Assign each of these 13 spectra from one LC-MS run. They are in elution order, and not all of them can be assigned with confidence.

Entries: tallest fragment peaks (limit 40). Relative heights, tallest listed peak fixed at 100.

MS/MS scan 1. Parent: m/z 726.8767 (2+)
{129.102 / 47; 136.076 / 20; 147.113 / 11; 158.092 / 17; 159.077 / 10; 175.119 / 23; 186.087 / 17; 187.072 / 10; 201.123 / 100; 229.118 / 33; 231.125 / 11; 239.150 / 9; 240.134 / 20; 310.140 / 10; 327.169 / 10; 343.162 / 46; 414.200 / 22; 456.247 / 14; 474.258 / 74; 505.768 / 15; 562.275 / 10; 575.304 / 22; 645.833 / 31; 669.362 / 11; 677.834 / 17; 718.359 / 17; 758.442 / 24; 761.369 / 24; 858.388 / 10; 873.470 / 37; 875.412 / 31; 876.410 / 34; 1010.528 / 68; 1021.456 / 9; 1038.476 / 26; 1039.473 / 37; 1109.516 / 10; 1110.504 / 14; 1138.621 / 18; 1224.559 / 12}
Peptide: DAQKHDVELLER (99%)
Elemental formula: C61H101N19O22; Share of listed intensity explained: 29%; Backbone bonds with an ion: 8 of 11; Taxon: Mus musculus
Peaks accounted for: 158.092 [y1-NH3+] | 159.077 [a2+] | 175.119 [y1+] | 187.072 [b2+] | 505.768 [y8++] | 562.275 [b5-H2O+] | 575.304 [b10++] | 669.362 [y11++] | 718.359 [precursor-NH3++] | 758.442 [y6+] | 873.470 [y7+] | 1010.528 [y8+] | 1138.621 [y9+]

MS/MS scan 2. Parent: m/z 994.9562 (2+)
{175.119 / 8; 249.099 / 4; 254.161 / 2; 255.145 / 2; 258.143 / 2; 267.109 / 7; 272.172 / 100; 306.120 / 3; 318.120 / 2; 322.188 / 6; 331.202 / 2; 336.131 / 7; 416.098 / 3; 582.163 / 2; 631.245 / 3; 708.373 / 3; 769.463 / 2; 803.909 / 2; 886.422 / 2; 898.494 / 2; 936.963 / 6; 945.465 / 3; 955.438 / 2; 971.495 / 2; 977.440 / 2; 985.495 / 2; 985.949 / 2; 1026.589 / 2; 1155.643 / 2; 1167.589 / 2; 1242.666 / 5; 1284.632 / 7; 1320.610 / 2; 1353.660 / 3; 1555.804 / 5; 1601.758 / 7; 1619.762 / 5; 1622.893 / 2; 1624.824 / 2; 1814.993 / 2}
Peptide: EHS(ph)PSESEKEVVIADPR (99%)
Elemental formula: C80H130N23O34P; Share of listed intensity explained: 71%; Backbone bonds with an ion: 9 of 16; Taxon: Mus musculus
Peaks accounted for: 175.119 [y1+] | 249.099 [b2-H2O+] | 254.161 [y2-H2O+] | 255.145 [y2-NH3+] | 258.143 [int EK] | 267.109 [b2+] | 272.172 [y2+] | 336.131 [b3-H3PO4+] | 416.098 [b3-H2O+] | 769.463 [y7+] | 898.494 [y8+] | 985.949 [precursor-H2O++] | 1026.589 [y9+] | 1155.643 [y10+] | 1242.666 [y11+] | 1320.610 [b12-H3PO4+] | 1555.804 [y14+] | 1619.762 [b15-H3PO4+] | 1624.824 [y15-H3PO4+]

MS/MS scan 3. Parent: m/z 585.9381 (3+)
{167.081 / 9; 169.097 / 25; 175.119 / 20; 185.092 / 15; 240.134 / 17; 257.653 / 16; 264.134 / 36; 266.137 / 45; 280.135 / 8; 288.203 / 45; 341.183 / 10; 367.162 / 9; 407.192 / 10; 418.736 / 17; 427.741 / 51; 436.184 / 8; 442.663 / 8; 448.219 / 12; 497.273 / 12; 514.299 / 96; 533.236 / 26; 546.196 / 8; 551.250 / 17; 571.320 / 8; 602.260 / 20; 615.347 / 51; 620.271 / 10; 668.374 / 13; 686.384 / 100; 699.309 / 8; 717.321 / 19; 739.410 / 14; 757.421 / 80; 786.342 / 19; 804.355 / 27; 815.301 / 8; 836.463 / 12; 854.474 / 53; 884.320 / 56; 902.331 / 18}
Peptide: SPS(ph)PPPDGSPAATPEIR (70%); alternatively S(ph)PSPPPDGSPAATPEIR (30%)
Taxon: Mus musculus
Peaks accounted for for the first candidate: 167.081 [b2-H2O+] | 169.097 [int PA] | 175.119 [y1+] | 185.092 [b2+] | 240.134 [int PAA] | 257.653 [y4++] | 288.203 [y2+] | 341.183 [int PAAT] | 367.162 [int PPDG] | 407.192 [int PPPD] | 418.736 [y8-H2O++] | 427.741 [y8++] | 448.219 [b5-H3PO4+] | 497.273 [y4-NH3+] | 514.299 [y4+] | 546.196 [b5+] | 551.250 [int PPPDGS] | 615.347 [y5+] | 668.374 [y6-H2O+] | 686.384 [y6+] | 717.321 [b8-H3PO4+] | 739.410 [y7-H2O+] | 757.421 [y7+] | 804.355 [b9-H3PO4+] | 815.301 [b8+] | 836.463 [y8-H2O+] | 854.474 [y8+] | 884.320 [b9-H2O+] | 902.331 [b9+]

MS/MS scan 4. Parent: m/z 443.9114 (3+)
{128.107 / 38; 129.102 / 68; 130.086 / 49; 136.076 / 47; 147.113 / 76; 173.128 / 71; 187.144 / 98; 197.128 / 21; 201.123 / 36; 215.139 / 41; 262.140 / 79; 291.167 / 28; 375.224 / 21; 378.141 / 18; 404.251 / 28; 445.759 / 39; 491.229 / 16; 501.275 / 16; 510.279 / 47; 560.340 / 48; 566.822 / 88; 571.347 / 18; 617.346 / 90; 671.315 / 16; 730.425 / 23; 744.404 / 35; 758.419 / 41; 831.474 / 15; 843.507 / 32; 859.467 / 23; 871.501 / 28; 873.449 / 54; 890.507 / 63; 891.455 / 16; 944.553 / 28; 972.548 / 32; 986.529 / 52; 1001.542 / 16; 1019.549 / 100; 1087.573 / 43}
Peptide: QHELYVGVLGSK (90%)
Elemental formula: C60H96N16O18; Share of listed intensity explained: 23%; Backbone bonds with an ion: 5 of 11; Taxon: Mus musculus
Peaks accounted for: 129.102 [y1-H2O+] | 130.086 [y1-NH3+] | 136.076 [imm(Y)] | 147.113 [y1+] | 291.167 [y3+] | 378.141 [b3-NH3+] | 404.251 [y4+] | 491.229 [b4-NH3+] | 560.340 [y6+] | 671.315 [b5+]

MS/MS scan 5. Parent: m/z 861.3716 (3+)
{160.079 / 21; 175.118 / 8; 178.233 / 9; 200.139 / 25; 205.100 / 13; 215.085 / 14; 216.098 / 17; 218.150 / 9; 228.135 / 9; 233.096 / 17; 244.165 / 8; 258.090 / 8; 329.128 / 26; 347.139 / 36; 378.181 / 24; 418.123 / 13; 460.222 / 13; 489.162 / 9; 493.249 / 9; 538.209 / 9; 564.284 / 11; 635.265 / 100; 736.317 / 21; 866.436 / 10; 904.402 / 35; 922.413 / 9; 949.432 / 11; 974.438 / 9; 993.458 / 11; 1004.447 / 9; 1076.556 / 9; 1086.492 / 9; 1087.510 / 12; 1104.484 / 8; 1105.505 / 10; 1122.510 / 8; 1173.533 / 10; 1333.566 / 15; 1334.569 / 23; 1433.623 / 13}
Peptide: MTNLQAAQGHVSC(cam)LS(ph)PATPC(cam)C(cam)AK (95%)
Elemental formula: C101H169N32O37PS4; Share of listed intensity explained: 68%; Backbone bonds with an ion: 9 of 22; Taxon: Mus musculus
Peaks accounted for: 200.139 [y2-H2O+] | 205.100 [a2+] | 215.085 [b2-H2O+] | 216.098 [int TN] | 218.150 [y2+] | 228.135 [int NL] | 233.096 [b2+] | 258.090 [int PC(cam)] | 329.128 [b3-H2O+] | 347.139 [b3+] | 378.181 [y3+] | 418.123 [int PC(cam)C(cam)] | 460.222 [b4+] | 489.162 [int PC(cam)C(cam)A] | 538.209 [y4+] | 635.265 [y5+] | 736.317 [y6+] | 904.402 [y8+] | 1333.566 [y12-H3PO4+] | 1334.569 [y12-H3PO4+ iso1]

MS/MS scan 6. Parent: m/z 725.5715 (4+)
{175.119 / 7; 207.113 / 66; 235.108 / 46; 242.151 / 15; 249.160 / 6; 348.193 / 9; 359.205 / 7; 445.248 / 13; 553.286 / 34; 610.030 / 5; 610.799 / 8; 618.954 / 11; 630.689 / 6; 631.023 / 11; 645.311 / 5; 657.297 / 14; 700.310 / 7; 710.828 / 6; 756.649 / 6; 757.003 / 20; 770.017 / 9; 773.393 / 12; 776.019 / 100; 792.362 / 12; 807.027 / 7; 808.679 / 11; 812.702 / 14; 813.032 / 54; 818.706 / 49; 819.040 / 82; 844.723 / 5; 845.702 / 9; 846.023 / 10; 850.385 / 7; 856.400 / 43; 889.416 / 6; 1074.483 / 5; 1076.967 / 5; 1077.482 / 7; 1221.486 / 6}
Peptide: AYLQGVAEDRDYMS(ph)DSEVSSTRPSR (98%)
Elemental formula: C116H184N35O48PS; Share of listed intensity explained: 32%; Backbone bonds with an ion: 9 of 24; Taxon: Mus musculus
Peaks accounted for: 175.119 [y1+] | 207.113 [a2+] | 235.108 [b2+] | 348.193 [b3+] | 359.205 [y3+] | 445.248 [y8++] | 553.286 [y10++] | 610.799 [y11++] | 645.311 [y12-H3PO4++] | 710.828 [y13-H3PO4++] | 756.649 [y19+++] | 773.393 [y7-NH3+] | 792.362 [y14-H3PO4++] | 808.679 [y21+++]

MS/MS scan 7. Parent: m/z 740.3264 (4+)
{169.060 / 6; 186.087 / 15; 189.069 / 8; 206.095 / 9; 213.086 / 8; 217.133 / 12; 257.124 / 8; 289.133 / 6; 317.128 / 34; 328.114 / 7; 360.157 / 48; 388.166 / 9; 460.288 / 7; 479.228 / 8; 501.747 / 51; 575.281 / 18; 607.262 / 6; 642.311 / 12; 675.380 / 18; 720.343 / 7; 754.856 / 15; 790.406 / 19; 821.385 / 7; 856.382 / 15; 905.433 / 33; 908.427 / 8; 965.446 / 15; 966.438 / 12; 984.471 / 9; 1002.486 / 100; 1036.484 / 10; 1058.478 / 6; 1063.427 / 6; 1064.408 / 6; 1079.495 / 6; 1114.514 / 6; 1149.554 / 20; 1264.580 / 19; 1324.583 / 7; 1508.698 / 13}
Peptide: MGQAGSTIS(ph)NSHAQPFDFPDDSQNAKK (40%); alternatively MGQAGS(ph)TISNSHAQPFDFPDDSQNAKK (20%); alternatively MGQAGSTISNS(ph)HAQPFDFPDDSQNAKK (20%); alternatively MGQAGST(ph)ISNSHAQPFDFPDDSQNAKK (15%)
Taxon: Mus musculus
Peaks accounted for for the first candidate: 186.087 [int GQ] | 189.069 [b2+] | 213.086 [int PD] | 257.124 [int GQA] | 289.133 [a3+] | 317.128 [b3+] | 328.114 [int PDD] | 360.157 [int PFD] | 388.166 [b4+] | 460.288 [y4+] | 501.747 [y9++] | 575.281 [y10++] | 675.380 [y6+] | 754.856 [y13++] | 790.406 [y7+] | 856.382 [b17-H3PO4++] | 905.433 [y8+] | 984.471 [y9-H2O+] | 1002.486 [y9+] | 1114.514 [y20-H3PO4++] | 1149.554 [y10+] | 1264.580 [y11+] | 1508.698 [y13+]

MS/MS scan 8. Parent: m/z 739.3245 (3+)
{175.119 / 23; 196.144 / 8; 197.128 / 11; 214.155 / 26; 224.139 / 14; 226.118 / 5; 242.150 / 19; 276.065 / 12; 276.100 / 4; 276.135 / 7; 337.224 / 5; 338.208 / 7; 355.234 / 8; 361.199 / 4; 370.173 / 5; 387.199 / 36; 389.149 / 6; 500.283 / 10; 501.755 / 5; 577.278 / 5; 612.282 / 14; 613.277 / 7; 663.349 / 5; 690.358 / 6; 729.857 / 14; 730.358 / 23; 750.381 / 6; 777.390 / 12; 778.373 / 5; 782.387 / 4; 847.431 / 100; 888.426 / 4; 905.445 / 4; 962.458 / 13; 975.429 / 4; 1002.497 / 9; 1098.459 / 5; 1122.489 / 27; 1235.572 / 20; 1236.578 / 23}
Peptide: SSYSSQHGGGVS(ph)PQSLSEWR (50%); alternatively SSYS(ph)SQHGGGVSPQSLSEWR (10%); alternatively S(ph)SYSSQHGGGVSPQSLSEWR (10%); alternatively SSYSS(ph)QHGGGVSPQSLSEWR (10%)
Peaks accounted for for the first candidate: 175.119 [y1+] | 361.199 [y2+] | 501.755 [y8++] | 577.278 [y4+] | 690.358 [y5+] | 777.390 [y6+] | 888.426 [y7-NH3+] | 905.445 [y7+] | 1002.497 [y8+]
Probable second peptide in the scan: QLIC(cam)DPSYIPDR, charge 2, m/z 738.86; its peaks: 242.150 [b2+] | 355.234 [b3+] | 387.199 [y3+] | 500.283 [y4+] | 663.349 [y5+] | 750.381 [y6+] | 847.431 [y7+] | 962.458 [y8+] | 1122.489 [y9+] | 1235.572 [y10+]

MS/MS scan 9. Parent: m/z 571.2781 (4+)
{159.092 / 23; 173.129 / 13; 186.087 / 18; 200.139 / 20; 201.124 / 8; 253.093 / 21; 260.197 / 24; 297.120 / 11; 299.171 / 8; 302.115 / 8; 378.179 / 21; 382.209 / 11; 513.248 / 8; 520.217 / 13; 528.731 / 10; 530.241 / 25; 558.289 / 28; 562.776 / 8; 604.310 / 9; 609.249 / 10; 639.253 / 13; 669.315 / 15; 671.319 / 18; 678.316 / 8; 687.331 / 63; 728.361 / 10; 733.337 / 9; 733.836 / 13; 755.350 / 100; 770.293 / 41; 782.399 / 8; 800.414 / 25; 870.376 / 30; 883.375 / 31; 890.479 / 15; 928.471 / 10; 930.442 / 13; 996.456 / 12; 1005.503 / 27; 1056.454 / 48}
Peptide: KTVNDELQANIWDPQHMDK (90%)
Elemental formula: C98H152N28O33S; Share of listed intensity explained: 63%; Backbone bonds with an ion: 8 of 18; Taxon: Mus musculus
Peaks accounted for: 159.092 [imm(W)] | 173.129 [int TV-CO] | 186.087 [int AN] | 201.124 [int TV] | 299.171 [int ANI] | 302.115 [int WD] | 378.179 [y6++] | 520.217 [y8-NH3++] | 528.731 [y8++] | 530.241 [y4+] | 558.289 [b5+] | 609.249 [int PQHMD] | 669.315 [b6-H2O+] | 687.331 [b6+] | 733.337 [y12-NH3++] | 733.836 [y12-NH3++ iso1] | 755.350 [y6+] | 782.399 [b7-H2O+] | 800.414 [b7+] | 870.376 [y7+] | 928.471 [b8+] | 1056.454 [y8+]
Probable second peptide in the scan: HDEAWMILK, charge 2, m/z 571.79; its peaks: 253.093 [b2+] | 260.197 [y2+] | 639.253 [b5+] | 770.293 [b6+] | 883.375 [b7+] | 890.479 [y7+] | 996.456 [b8+] | 1005.503 [y8+]

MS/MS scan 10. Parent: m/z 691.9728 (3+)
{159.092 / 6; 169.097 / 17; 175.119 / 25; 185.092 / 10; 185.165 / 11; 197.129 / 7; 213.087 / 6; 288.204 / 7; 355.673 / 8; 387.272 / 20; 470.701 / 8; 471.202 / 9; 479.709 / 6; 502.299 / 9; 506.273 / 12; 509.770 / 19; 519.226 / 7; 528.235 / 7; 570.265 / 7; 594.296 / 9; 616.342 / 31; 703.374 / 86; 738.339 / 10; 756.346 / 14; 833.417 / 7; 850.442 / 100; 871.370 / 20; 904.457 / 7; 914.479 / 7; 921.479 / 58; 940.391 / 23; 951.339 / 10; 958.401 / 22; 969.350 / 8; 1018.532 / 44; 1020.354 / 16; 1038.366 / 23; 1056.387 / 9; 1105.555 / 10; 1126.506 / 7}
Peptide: ETRNS(ph)WDSPAFSNDVIR (65%); alternatively ET(ph)RNSWDSPAFSNDVIR (35%)
Taxon: Mus musculus
Peaks accounted for for the first candidate: 159.092 [imm(W)] | 169.097 [int PA] | 175.119 [y1+] | 185.092 [int SP] | 213.087 [b2-H2O+] | 288.204 [y2+] | 387.272 [y3+] | 479.709 [b8-H3PO4++] | 502.299 [y4+] | 509.770 [y9++] | 528.235 [b9-H3PO4++] | 570.265 [b5-H3PO4+] | 616.342 [y5+] | 703.374 [y6+] | 756.346 [b6-H3PO4+] | 833.417 [y7-NH3+] | 850.442 [y7+] | 871.370 [b7-H3PO4+] | 904.457 [y8-NH3+] | 921.479 [y8+] | 951.339 [b7-H2O+] | 958.401 [b8-H3PO4+] | 969.350 [b7+] | 1018.532 [y9+] | 1038.366 [b8-H2O+] | 1056.387 [b8+] | 1105.555 [y10+]

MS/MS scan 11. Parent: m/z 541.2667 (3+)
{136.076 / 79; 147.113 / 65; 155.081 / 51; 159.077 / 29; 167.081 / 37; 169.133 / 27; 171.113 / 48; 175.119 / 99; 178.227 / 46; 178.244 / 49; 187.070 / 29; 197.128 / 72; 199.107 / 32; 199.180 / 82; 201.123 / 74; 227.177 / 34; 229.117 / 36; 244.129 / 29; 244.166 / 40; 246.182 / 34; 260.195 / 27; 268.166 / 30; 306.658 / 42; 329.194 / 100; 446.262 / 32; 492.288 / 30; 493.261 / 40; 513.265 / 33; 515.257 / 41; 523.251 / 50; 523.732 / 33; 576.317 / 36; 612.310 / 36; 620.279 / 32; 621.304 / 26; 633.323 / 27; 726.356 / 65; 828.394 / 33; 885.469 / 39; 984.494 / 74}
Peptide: LLGGFQS(ph)LGGPGEPGR (90%)
Elemental formula: C68H109N20O24P; Share of listed intensity explained: 27%; Backbone bonds with an ion: 6 of 15; Taxon: Mus musculus
Peaks accounted for: 175.119 [y1+] | 199.180 [a2+] | 227.177 [b2+] | 306.658 [y6++] | 329.194 [y3+] | 515.257 [y5+] | 612.310 [y6+] | 726.356 [y8+]

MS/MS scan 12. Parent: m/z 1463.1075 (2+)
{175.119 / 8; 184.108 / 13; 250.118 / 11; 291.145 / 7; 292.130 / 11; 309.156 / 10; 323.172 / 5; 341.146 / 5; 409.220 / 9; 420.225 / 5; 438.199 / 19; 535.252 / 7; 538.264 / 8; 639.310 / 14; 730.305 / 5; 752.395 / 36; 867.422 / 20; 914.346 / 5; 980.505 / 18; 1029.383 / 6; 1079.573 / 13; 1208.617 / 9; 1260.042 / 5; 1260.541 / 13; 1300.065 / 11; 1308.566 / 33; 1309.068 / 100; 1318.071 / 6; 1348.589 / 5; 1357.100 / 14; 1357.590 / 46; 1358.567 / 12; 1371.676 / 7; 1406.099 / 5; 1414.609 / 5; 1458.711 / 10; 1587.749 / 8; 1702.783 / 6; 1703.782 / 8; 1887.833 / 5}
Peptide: NPPPQDYES(ph)DDESYEVLDLTEYAR (99%)
Elemental formula: C123H178N29O52P; Share of listed intensity explained: 78%; Backbone bonds with an ion: 14 of 23; Taxon: Mus musculus
Peaks accounted for: 175.119 [y1+] | 184.108 [a2+] | 291.145 [b3-H2O+] | 292.130 [b3-NH3+] | 309.156 [b3+] | 323.172 [int PPQ] | 341.146 [int PQD] | 409.220 [y3+] | 420.225 [int PPPQ] | 438.199 [int PPQD] | 535.252 [int PPPQD] | 538.264 [y4+] | 639.310 [y5+] | 730.305 [int PPQDYE] | 752.395 [y6+] | 867.422 [y7+] | 980.505 [y8+] | 1079.573 [y9+] | 1208.617 [y10+] | 1260.042 [y21-H3PO4++] | 1260.541 [y21-H3PO4++ iso1] | 1308.566 [y22-H3PO4++] | 1309.068 [y22-H3PO4++ iso1] | 1357.100 [y23-H3PO4++] | 1371.676 [y11+] | 1458.711 [y12+] | 1587.749 [y13+] | 1702.783 [y14+] | 1703.782 [y14+ iso1]

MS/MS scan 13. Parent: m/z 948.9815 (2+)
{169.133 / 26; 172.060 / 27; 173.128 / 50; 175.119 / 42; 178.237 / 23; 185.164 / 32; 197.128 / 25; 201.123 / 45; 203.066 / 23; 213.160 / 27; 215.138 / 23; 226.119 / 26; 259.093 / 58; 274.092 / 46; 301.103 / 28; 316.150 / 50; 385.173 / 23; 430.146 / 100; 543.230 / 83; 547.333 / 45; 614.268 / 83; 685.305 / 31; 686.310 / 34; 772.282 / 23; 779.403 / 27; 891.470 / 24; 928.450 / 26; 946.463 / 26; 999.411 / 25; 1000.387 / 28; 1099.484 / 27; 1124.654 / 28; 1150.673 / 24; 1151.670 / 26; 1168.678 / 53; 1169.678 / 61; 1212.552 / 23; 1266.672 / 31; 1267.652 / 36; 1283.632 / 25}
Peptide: SLDSLDPAGLLTS(ph)PKFR (85%)
Elemental formula: C81H134N21O29P; Share of listed intensity explained: 29%; Backbone bonds with an ion: 5 of 16; Taxon: Mus musculus
Peaks accounted for: 173.128 [a2+] | 175.119 [y1+] | 201.123 [b2+] | 226.119 [int PAG] | 316.150 [b3+] | 385.173 [b4-H2O+] | 547.333 [y4+] | 1168.678 [y11-H3PO4+] | 1169.678 [y11-H3PO4+ iso1] | 1266.672 [y11+]

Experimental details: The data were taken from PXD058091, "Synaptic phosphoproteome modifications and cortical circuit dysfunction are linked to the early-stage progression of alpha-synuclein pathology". This one is from Mus musculus. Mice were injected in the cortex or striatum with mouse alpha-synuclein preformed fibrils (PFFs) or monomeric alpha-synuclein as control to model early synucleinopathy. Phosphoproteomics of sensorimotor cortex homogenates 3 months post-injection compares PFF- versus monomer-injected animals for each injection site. The protease here was trypsin. Instrument used: Orbitrap Fusion Lumos. Fragmentation used: HCD.